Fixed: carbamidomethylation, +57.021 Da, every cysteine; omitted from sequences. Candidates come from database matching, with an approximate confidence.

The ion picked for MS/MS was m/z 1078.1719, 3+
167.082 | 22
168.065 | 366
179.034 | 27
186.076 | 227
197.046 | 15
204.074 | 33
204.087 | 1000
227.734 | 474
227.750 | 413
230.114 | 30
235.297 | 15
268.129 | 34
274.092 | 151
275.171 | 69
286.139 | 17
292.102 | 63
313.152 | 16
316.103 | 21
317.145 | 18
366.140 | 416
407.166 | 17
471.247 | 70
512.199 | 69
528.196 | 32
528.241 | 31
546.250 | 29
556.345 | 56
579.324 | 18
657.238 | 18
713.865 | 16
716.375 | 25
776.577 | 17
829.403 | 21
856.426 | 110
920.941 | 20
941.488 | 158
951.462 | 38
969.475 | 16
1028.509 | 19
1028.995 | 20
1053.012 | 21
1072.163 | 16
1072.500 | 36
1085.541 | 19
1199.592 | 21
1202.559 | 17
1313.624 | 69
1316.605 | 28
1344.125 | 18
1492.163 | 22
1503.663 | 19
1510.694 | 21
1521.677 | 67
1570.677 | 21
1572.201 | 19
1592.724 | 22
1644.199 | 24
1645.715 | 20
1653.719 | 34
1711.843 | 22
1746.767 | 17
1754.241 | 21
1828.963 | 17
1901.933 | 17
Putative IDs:
  SAATQSPSVSSSSSGAEPSTLGGGGGSPGACPALGAK (prob. 0.90)
Mods: only the fixed ones
Formula: C130H214N40O54S
Intensity explained: 22%
Bond coverage: 14 of 36
Precursor neutral mass: 3231.494 Da
Termini: one end was not made by the enzyme
Order taken from the database: S1-A3, T4-S6, P7-V9, S10-A16, P18-T20, P28-A30, P32-L34, G35-K37
Fragment assignments: 941.488 [y10], 856.426 [y20^2+], 471.247 [y10^2+], 1313.624 [y16], 275.171 [y3], 1521.677 [b17], 556.345 [y6], 1072.500 [precursor-17^3+], 268.129 [int(PST-18)], 528.241 [b6-18], 230.114 [b3], 546.250 [b6], 716.375 [y7], 1711.843 [y20], 1199.592 [y14], 829.403 [b9], 920.941 [y21^2+], 1028.509 [y11], 1503.663 [b17-18], 1085.541 [y12], 1344.125 [y31^2+], 317.145 [int(TQS)], 1202.559 [y28^2+], 286.139 [int(PST)], 313.152 [b4-18], 1072.163 [precursor-18^3+], 713.865 [y17^2+]

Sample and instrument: Peptides were generated by digestion with trypsin. The spectra were recorded with HCD fragmentation.